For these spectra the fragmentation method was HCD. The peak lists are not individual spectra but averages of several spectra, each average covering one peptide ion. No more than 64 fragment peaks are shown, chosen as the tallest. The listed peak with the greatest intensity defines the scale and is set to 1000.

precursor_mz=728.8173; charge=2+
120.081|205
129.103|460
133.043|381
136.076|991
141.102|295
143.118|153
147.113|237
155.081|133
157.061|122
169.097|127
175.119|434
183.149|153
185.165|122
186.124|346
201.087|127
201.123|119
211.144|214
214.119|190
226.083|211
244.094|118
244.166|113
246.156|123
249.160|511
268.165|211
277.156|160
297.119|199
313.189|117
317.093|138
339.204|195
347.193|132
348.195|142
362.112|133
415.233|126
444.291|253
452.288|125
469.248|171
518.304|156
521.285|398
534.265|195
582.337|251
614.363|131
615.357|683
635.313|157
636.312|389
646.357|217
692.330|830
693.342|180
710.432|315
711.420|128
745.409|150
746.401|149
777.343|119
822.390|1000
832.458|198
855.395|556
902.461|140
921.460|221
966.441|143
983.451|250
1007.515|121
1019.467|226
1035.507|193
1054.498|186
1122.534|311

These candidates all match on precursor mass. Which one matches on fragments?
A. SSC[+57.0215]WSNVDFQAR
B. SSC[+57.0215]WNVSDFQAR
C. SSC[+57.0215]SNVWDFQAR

Best fit: C
b and y ions matched in the spectrum: 5 for A, 6 for B and 8 for C.

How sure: 99%
Fragment annotation:
120.081 Imm-F
133.043 Imm-C(cam)
157.061 b2-H2O
175.119 y1
246.156 y2
317.093 b3-H2O
362.112 internal-C[+57.0215]SN
521.285 y4
636.312 y5
822.390 y6
921.460 y7
1035.507 y8
1122.534 y9